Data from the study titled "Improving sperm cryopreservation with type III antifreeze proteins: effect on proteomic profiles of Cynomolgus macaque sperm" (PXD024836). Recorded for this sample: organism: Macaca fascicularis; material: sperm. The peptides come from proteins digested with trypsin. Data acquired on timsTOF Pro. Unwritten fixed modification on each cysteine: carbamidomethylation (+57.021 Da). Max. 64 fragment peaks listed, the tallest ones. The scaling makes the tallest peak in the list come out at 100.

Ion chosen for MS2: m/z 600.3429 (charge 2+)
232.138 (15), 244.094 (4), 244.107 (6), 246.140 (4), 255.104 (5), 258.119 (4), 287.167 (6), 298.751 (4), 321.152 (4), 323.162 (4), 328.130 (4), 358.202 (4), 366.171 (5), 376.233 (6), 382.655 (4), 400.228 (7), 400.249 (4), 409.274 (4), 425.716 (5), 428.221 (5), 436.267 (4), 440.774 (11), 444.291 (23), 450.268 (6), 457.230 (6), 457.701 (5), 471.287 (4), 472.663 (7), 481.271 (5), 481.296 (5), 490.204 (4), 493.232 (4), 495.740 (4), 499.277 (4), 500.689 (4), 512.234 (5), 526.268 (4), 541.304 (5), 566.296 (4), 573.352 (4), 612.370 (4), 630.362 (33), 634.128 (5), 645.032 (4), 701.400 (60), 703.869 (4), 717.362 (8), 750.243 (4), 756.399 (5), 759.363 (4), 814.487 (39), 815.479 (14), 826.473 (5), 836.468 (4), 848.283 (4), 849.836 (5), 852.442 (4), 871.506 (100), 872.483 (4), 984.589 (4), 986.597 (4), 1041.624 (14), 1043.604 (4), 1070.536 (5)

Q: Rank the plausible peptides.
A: ASGLGLAWIVGR
Chance of being right: 0.99
Could also be: none

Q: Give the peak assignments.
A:
232.138 → y2
444.291 → y4
630.362 → y5
701.400 → y6
814.487 → y7
871.506 → y8
436.267 → y8(2+)
984.589 → y9
1041.624 → y10
499.277 → b6
756.399 → b8
481.271 → b6-18
471.287 → a6
258.119 → int AW